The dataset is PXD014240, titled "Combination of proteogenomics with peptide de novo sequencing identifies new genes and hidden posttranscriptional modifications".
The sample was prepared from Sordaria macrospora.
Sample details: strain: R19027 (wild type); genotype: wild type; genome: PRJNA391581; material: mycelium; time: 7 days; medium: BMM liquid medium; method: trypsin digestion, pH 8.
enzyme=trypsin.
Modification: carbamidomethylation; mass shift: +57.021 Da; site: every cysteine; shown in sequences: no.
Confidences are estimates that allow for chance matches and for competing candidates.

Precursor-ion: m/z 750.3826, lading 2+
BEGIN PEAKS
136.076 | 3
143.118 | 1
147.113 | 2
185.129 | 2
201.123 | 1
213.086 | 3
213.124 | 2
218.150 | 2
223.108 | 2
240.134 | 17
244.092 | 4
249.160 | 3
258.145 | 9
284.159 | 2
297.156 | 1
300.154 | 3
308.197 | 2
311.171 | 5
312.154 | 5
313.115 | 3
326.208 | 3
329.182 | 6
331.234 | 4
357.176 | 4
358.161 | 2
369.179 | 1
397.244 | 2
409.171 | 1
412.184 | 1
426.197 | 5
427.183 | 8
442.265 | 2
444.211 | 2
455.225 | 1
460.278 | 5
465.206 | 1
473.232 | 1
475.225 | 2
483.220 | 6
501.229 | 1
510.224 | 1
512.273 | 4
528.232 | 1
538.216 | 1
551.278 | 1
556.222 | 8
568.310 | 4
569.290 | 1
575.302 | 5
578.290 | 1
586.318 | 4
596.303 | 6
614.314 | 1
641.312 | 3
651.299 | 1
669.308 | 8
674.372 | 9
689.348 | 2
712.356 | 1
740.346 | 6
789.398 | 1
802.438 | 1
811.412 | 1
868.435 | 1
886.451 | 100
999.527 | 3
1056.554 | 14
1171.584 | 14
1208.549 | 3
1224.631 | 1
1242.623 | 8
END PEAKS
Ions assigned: 886.45 [y8+], 240.13 [b3-H2O+], 1056.55 [y10+], 1171.58 [y11+], 674.37 [y6+], 258.15 [b3+], 1242.62 [y12+], 556.22 [internal PDVDE], 669.31 [internal PDVDEL], 427.18 [internal PDVD], 329.18 [b4+], 483.22 [b6-H2O+], 596.30 [b7-H2O+], 426.20 [b5-H2O+], 575.30 [y5+], 312.15 [internal PDV], 460.28 [y4+], 311.17 [b4-H2O+], 586.32 [a7+], 331.23 [y3+], 357.18 [internal IADG], 244.09 [internal ADG], 213.09 [internal PD], 999.53 [y9+], 300.15 [internal IAD], 185.13 [internal IA], 444.21 [b5+], 358.16 [internal DEL], 147.11 [y1+], 442.27 [y4-H2O+], 218.15 [y2+], 868.44 [y8-H2O+], 614.31 [b7+], 501.23 [b6+], 473.23 [a6+], 789.40 [y7+], 201.12 [y2-NH3+]
Proposed sequence: GSIADGIPDVDELAK
Probability: 99%
Modifications: none | Monoisotopic mass: 1498.7515 Da | Precursor error: -0.6 ppm | Cleavages seen: 12 of 14 | Protein: DUF292-domain-containing protein (SMACR_01828, A0A8S9A2Z4) | Location: 278-292 | Taxon: Sordaria macrospora | Precursor neutral mass: 1498.751 Da | Stretches of unproven order: G1-I3